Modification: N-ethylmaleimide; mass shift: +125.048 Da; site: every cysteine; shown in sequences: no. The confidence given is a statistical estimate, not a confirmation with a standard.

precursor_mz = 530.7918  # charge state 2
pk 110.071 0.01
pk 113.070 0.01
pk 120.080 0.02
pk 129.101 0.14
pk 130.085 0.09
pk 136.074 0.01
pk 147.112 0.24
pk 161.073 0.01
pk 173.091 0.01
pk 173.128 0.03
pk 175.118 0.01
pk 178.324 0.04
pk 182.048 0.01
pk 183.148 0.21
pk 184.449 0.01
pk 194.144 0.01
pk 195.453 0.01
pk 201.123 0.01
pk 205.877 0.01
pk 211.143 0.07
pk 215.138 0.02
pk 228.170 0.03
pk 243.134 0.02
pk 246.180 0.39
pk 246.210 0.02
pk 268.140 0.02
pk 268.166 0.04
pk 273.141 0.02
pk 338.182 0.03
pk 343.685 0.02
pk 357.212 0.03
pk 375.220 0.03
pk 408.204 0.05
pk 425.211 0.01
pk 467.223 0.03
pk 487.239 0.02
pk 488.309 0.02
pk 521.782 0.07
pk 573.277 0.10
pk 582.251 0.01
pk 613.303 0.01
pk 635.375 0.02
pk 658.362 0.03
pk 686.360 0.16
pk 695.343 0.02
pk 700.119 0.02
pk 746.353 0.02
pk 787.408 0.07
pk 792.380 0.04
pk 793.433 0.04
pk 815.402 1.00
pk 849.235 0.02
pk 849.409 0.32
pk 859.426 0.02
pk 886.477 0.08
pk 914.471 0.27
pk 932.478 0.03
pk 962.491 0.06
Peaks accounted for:
| m/z | ion |
|---|---|
| 815.402 | b(7) |
| 246.180 | y(2) |
| 914.471 | b(8) |
| 147.112 | y(1) |
| 686.360 | b(6) |
| 129.101 | y(1)-18 |
| 573.277 | b(5) |
| 130.085 | y(1)-17 |
| 886.477 | a(8) |
| 787.408 | a(7) |
| 521.782 | precursor-18(2+) |
| 408.204 | b(7)(2+) |
| 357.212 | y(3)-18 |
| 228.170 | y(2)-18 |
| 658.362 | a(6) |
| 375.220 | y(3) |
| 343.685 | b(6)(2+) |
| 268.140 | b(2) |
| 243.134 | internal LE |
| 120.080 | immonium F |
| 215.138 | internal LE-28 |
| 635.375 | y(5) |
| 488.309 | y(4) |
Ranking:
  (pyro)-QRGTFLEVK (near certain)
PTMs: cyclisation to pyroglutamate on the N-terminus; Chemical formula: C48H77N13O14; Calculated mass: 1059.5713 Da; Precursor mass error: -2.1 ppm; Intensity explained: 70%; Bond coverage: 6 of 8

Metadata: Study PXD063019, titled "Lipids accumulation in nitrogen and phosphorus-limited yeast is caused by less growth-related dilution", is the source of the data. The study covers Yarrowia lipolytica and Rhodotorula toruloides. Sample details: strain: IFO0880; material: cells; method: label-free data-dependent acquisition, Orbitrap Fusion Lumos. Proteolytic enzyme: trypsin. Peptides were fragmented with HCD.